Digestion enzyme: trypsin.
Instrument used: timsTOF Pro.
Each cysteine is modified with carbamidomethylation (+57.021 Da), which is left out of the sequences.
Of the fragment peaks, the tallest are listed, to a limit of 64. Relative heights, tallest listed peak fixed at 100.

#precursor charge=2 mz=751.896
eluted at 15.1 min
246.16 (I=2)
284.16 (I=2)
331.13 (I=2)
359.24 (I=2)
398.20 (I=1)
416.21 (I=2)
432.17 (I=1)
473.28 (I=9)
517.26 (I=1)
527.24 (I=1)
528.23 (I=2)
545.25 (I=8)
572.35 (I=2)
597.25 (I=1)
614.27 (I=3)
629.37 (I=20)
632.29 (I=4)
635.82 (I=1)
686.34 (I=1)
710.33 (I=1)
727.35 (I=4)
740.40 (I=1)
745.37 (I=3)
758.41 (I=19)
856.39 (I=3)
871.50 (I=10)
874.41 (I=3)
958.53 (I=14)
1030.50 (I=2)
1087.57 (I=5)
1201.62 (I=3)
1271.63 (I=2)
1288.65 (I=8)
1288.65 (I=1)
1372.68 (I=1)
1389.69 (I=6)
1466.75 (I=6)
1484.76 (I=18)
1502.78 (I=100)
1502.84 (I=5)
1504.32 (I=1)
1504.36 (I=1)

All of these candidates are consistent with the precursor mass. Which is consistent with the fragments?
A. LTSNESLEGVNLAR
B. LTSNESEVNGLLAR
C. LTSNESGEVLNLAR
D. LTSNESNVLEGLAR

Candidate A.

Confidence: 0.90
Explained peaks:
mz,ion
1502.78,parent
629.37,y6
758.41,y7
958.53,y9
871.50,y8
473.28,y4
1288.65,y12
545.25,b5
1389.69,y13
1087.57,y10
727.35,b7-H2O
632.29,b6
745.37,b7
1201.62,y11
874.41,b8
572.35,y5
528.23,b5-NH3
1030.50,b10
331.13,int SNE
359.24,y3
284.16,b3-H2O
416.21,b4
246.16,y2
1372.68,y13-NH3
527.24,b5-H2O
517.26,a5
432.17,int TSNE
635.82,y12-H2O(2+)
398.20,b4-H2O
686.34,y13-H2O(2+)
740.40,y7-H2O